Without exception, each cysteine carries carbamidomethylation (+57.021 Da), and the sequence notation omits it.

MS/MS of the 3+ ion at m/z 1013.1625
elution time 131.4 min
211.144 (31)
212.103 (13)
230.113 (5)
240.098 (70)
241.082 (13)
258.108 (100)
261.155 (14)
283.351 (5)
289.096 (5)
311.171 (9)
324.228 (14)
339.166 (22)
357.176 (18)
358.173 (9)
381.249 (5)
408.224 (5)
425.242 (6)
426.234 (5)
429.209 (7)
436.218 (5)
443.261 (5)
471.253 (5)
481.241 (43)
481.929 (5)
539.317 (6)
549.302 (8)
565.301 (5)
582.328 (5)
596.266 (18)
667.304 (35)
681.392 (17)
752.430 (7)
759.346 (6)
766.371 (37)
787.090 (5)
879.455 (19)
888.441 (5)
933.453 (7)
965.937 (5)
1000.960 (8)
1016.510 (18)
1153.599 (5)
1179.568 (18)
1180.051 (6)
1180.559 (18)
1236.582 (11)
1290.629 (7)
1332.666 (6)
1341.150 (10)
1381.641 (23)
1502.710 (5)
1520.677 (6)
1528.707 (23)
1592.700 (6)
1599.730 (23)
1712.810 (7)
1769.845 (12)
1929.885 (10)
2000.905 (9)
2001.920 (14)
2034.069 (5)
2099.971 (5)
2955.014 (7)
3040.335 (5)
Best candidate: EQVPILGSNVACGLAFSDYHIVADGYGGK (confidence 99%)
Modifications: only the fixed ones; Chemical formula: C135H205N35O43S; Calculated monoisotopic mass: 3036.4651 Da; Precursor error: +0.2 ppm; Explained intensity: 75%; Cleavages seen: 18 of 28; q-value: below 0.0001; Observed mass: 3036.466 Da
Peak labels: 258.108 [b2+], 240.098 [b2-H2O+], 481.241 [y5+], 766.371 [y8+], 667.304 [y7+], 211.144 [internal PI], 1381.641 [y13+], 1599.730 [y15+], 1528.707 [y14+], 339.166 [b3-H2O+], 879.455 [y9+], 357.176 [b3+], 1179.568 [y11+], 1016.510 [y10+], 596.266 [y6+], 2001.920 [y19+ 13C], 324.228 [internal PIL], 261.155 [y3+], 241.082 [b2-NH3+], 1769.845 [y17+], 1929.885 [y18+], 1341.150 [y26++], 2000.905 [y19+], 358.173 [internal GSNV], 1000.960 [y19++], 549.302 [b5-H2O+], 1712.810 [y16+], 436.218 [b4-H2O+], 2099.971 [y20+], 381.249 [internal PILG], 230.113 [a2+], 289.096 [internal ACG], 582.328 [internal PILGSN]

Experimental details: Sample source (organism): Dicentrarchus labrax. Recorded for this sample: material: liver; time: 85 days of feeding. Digest: trypsin. The measurements were made on Q Exactive.